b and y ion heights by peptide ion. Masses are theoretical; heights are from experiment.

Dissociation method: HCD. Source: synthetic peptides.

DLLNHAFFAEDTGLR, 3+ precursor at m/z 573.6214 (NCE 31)
peak(175.119, 19) = y1
peak(223.640, 5) = y4(2+)
peak(229.118, 23) = b2
peak(288.203, 6) = y2
peak(332.674, 2) = b6(2+)
peak(342.202, 2) = b3
peak(345.224, 34) = y3
peak(406.208, 3) = b7(2+)
peak(446.272, 90) = y4
peak(454.727, 1) = y8(2+)
peak(479.743, 3) = b8(2+)
peak(515.261, 2) = b9(2+)
peak(561.299, 100) = y5
peak(593.304, 13) = b5
peak(632.309, 18) = y11(2+)
peak(664.341, 44) = b6
peak(689.331, 8) = y12(2+)
peak(690.342, 99) = y6
peak(745.873, 19) = y13(2+)
peak(761.379, 78) = y7
peak(802.415, 2) = y14(2+)
peak(811.410, 72) = b7
peak(908.447, 34) = y8
peak(958.478, 36) = b8
peak(1029.515, 15) = b9
peak(1055.516, 22) = y9
peak(1126.553, 18) = y10
peak(1158.558, 2) = b10
peak(1263.612, 2) = y11
peak(1273.585, 1) = b11

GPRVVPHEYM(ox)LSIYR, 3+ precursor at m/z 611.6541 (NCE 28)
peak(175.119, 8) = y1
peak(255.163, 2) = b5(2+)
peak(303.690, 19) = b6(2+)
peak(338.182, 5) = y2
peak(372.219, 65) = b7(2+)
peak(399.713, 2) = y6(2+)
peak(410.251, 1) = b4
peak(436.741, 100) = b8(2+)
peak(451.266, 6) = y3
peak(481.244, 4) = y7(2+)
peak(509.319, 27) = b5
peak(518.272, 34) = b9(2+)
peak(538.298, 24) = y4
peak(545.766, 2) = y8(2+)
peak(591.790, 34) = b10(2+)
peak(614.295, 3) = y9(2+)
peak(648.332, 9) = b11(2+)
peak(651.382, 29) = y5
peak(662.821, 15) = y10(2+)
peak(691.848, 5) = b12(2+)
peak(743.431, 20) = b7
peak(748.390, 2) = b13(2+)
peak(798.418, 18) = y6
peak(829.922, 2) = b14(2+)
peak(872.474, 6) = b8
peak(961.481, 29) = y7
peak(1035.537, 1) = b9
peak(1090.524, 20) = y8
peak(1227.583, 2) = y9

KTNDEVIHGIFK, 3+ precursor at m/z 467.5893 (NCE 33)
peak(147.113, 50) = y1
peak(230.114, 10) = b4(2+)
peak(230.150, 4) = b2
peak(294.181, 60) = y2
peak(301.176, 50) = y5(2+)
peak(344.193, 4) = b3
peak(357.719, 8) = y6(2+)
peak(407.265, 14) = y3
peak(459.220, 22) = b4
peak(464.287, 80) = y4
peak(469.241, 36) = b8(2+)
peak(471.774, 4) = y8(2+)
peak(497.751, 84) = b9(2+)
peak(529.287, 8) = y9(2+)
peak(554.293, 12) = b10(2+)
peak(586.309, 14) = y10(2+)
peak(588.262, 28) = b5
peak(601.346, 100) = y5
peak(627.828, 8) = b11(2+)
peak(636.833, 16) = y11(2+)
peak(687.331, 40) = b6
peak(714.430, 44) = y6
peak(800.415, 32) = b7
peak(813.498, 20) = y7
peak(942.541, 10) = y8
peak(994.495, 2) = b9
peak(1057.568, 16) = y9

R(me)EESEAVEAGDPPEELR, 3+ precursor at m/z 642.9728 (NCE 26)
peak(175.119, 1) = y1
peak(288.203, 3) = y2
peak(322.174, 3) = y5(2+)
peak(358.664, 10) = b6(2+)
peak(370.701, 67) = y6(2+)
peak(408.198, 19) = b7(2+)
peak(417.246, 1) = y3
peak(428.214, 4) = y7(2+)
peak(429.209, 1) = b3
peak(472.720, 26) = b8(2+)
peak(492.243, 2) = y9(2+)
peak(508.238, 8) = b9(2+)
peak(536.749, 2) = b10(2+)
peak(556.765, 1) = y10(2+)
peak(643.341, 37) = y5
peak(645.284, 10) = b5
peak(716.321, 48) = b6
peak(740.394, 100) = y6
peak(815.389, 43) = b7
peak(855.421, 10) = y7
peak(912.442, 24) = y8
peak(944.432, 23) = b8
peak(983.479, 12) = y9
peak(1015.469, 2) = b9
peak(1072.491, 3) = b10
peak(1112.522, 7) = y10
peak(1187.517, 21) = b11

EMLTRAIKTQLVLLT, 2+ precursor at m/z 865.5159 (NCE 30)
peak(120.066, 3) = y1
peak(233.150, 9) = y2
peak(261.090, 16) = b2
peak(346.234, 3) = y3
peak(374.174, 3) = b3
peak(586.826, 7) = b10(2+)
peak(631.323, 9) = b5
peak(643.368, 17) = b11(2+)
peak(692.903, 27) = b12(2+)
peak(702.360, 9) = b6
peak(749.445, 37) = b13(2+)
peak(805.987, 27) = b14(2+)
peak(815.444, 100) = b7
peak(943.539, 24) = b8
peak(1044.587, 7) = b9
peak(1172.646, 9) = b10
peak(1285.730, 9) = b11
peak(1356.857, 4) = y12
peak(1384.798, 7) = b12

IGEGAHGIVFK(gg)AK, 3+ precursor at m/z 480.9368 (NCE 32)
peak(147.113, 5) = y1
peak(171.113, 6) = b2
peak(218.150, 7) = y2
peak(311.651, 1) = b7(2+)
peak(460.288, 8) = y3
peak(507.298, 25) = y8(2+)
peak(542.817, 3) = y9(2+)
peak(565.273, 2) = b6
peak(571.327, 14) = y10(2+)
peak(607.356, 17) = y4
peak(622.294, 10) = b7
peak(635.849, 13) = y11(2+)
peak(664.359, 100) = y12(2+)
peak(706.425, 14) = y5
peak(735.378, 2) = b8
peak(819.509, 5) = y6
peak(876.530, 21) = y7
peak(1013.589, 5) = y8

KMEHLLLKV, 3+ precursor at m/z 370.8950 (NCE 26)
peak(118.086, 57) = y1
peak(246.181, 89) = y2
peak(260.143, 3) = b2
peak(263.626, 20) = b4(2+)
peak(293.220, 11) = y5(2+)
peak(320.168, 14) = b5(2+)
peak(359.265, 54) = y3
peak(361.750, 31) = y6(2+)
peak(376.710, 14) = b6(2+)
peak(389.185, 9) = b3
peak(426.271, 14) = y7(2+)
peak(433.252, 20) = b7(2+)
peak(472.349, 71) = y4
peak(491.791, 83) = y8(2+)
peak(497.299, 6) = b8(2+)
peak(526.244, 100) = b4
peak(585.433, 29) = y5
peak(639.328, 26) = b5
peak(722.492, 11) = y6
peak(752.412, 31) = b6
peak(851.535, 6) = y7
peak(865.496, 29) = b7

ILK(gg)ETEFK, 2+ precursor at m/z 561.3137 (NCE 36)
peak(147.113, 35) = y1
peak(227.175, 16) = b2
peak(294.181, 58) = y2
peak(327.161, 2) = y5(2+)
peak(423.224, 11) = y3
peak(448.230, 8) = y6(2+)
peak(469.313, 16) = b3
peak(504.772, 19) = y7(2+)
peak(524.271, 45) = y4
peak(653.314, 64) = y5
peak(699.404, 1) = b5
peak(828.446, 2) = b6
peak(895.452, 100) = y6
peak(1008.536, 51) = y7

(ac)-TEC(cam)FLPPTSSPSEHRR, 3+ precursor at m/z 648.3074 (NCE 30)
peak(175.119, 4) = y1
peak(273.108, 1) = b2
peak(433.139, 7) = b3
peak(468.279, 2) = y3
peak(528.763, 1) = y9(2+)
peak(577.289, 9) = y10(2+)
peak(580.207, 3) = b4
peak(625.815, 100) = y11(2+)
peak(682.357, 24) = y12(2+)
peak(755.892, 19) = y13(2+)
peak(835.907, 9) = y14(2+)
peak(900.428, 2) = y15(2+)